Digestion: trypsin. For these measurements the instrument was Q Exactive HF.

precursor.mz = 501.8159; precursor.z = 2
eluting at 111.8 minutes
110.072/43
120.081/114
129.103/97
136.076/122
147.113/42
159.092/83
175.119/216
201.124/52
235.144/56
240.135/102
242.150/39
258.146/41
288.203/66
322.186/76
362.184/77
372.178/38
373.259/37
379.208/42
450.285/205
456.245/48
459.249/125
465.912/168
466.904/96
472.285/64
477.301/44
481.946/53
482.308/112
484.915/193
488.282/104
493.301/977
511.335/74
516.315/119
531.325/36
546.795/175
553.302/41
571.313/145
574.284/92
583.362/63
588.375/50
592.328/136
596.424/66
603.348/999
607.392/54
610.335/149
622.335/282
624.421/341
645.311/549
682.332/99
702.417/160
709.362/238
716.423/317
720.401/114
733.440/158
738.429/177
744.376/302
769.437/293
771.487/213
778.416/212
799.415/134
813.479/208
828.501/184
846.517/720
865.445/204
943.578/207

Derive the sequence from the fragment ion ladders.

The neutral mass calculated from the precursor m/z 501.8159 and charge 2+ is 1001.617 Da.

y ions: C-terminus first, starting mass water plus a proton (19.018):
y1 175.119: +156.101 = R
y3 379.208: +204.089 = perhaps F + G (order unknown)
y? 733.440: +354.232 = an open gap
y? 846.517: +113.077 = L/I
Interval from the last y ion to the full peptide (MH+): 156.11 = R

Stepping through the b ions from the N-terminus, beginning from a proton (1.007):
b? 511.335: +510.328 = an open gap
b? 624.421: +113.086 = L/I
b? 771.487: +147.066 = F
b? 828.501: +57.014 = G
Step from the last b ion to MH+ less water: 156.11 = R

Across the two ladders, b 511.335 to the complement of y 733.440: 241.14 = perhaps L/I + Q (order unknown)

Combined: RL<241.14>LFGR. These steps give only the mass of each gap. I and L are not distinguished.

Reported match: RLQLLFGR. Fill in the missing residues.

QL accounts for the 241.14 gap (calc. 241.143).
The peptide's calculated mass is 1001.613 Da.

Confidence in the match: secure, 99%
Annotated peaks:
120.081,imm. F
175.119,y1
362.184,y3-NH3
379.208,y3
493.301,prec-NH3²⁺
511.335,b4
596.424,a5
607.392,b5-NH3
624.421,b5
716.423,y6-NH3
733.440,y6
771.487,b6
828.501,b7
846.517,y7